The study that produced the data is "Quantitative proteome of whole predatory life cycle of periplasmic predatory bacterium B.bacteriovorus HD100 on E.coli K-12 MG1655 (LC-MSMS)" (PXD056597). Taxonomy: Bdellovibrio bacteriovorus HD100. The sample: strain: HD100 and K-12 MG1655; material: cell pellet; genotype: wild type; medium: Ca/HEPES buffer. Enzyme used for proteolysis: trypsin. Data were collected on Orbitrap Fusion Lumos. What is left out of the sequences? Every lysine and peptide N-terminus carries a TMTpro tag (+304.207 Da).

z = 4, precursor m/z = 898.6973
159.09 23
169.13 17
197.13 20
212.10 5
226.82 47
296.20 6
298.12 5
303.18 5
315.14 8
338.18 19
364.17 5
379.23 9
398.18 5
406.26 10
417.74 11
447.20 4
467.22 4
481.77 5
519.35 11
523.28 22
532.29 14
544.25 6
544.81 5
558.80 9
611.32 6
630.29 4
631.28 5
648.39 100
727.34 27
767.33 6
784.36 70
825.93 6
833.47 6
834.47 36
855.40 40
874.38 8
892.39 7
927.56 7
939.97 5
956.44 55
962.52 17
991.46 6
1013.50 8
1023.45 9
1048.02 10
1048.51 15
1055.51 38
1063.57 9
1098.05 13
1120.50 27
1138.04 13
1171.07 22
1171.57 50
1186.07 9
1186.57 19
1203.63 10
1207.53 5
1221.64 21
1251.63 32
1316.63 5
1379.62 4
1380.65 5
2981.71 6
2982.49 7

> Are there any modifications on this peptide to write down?
Nope.

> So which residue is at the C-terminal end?
Arginine [R].

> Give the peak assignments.
159.09  imm W
169.13  internal PV-CO
197.13  internal PV
296.20  internal PVV
315.14  internal WQ
338.18  y2+
364.17  y5++
406.26  b1+
447.20  internal PPHD
467.22  y3+
519.35  b2+
544.25  internal PPPHD
630.29  y4+
648.39  b3+
727.34  y5+
767.33  y6-NH3+
784.36  y6+
834.47  b4+
855.40  y7+
939.97  b14++
956.44  y8+
962.52  b5+
1013.50  b15++
1048.02  b16-H2O++
1048.51  b16-NH3++
1055.51  y9+
1063.57  b6+
1098.05  b17-NH3++
1171.07  b18++
1171.57  b18++ 13C
1186.07  y21++
1186.57  y21++ 13C
1203.63  b8-H2O+
1221.64  b8+
1251.63  y11+

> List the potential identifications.
TLEWQTASPPPHDNFSVEPVVTAGPYEYR
Certainty: 99%
Also possible: none found

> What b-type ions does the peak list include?
b1, b2, b3, b4, b5, b6, b8, b14, b15 and b18.

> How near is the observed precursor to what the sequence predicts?
Compared with the calculated m/z (898.6983), the error amounts to -1.2 ppm.

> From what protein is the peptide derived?
Cytochrome c oxidase subunit 1 (ctaD, Q6MR14), residues 507 to 535.

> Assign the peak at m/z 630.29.
That peak, m/z 630.29, is y4+: the last 4 residues (YEYR), charge 1+.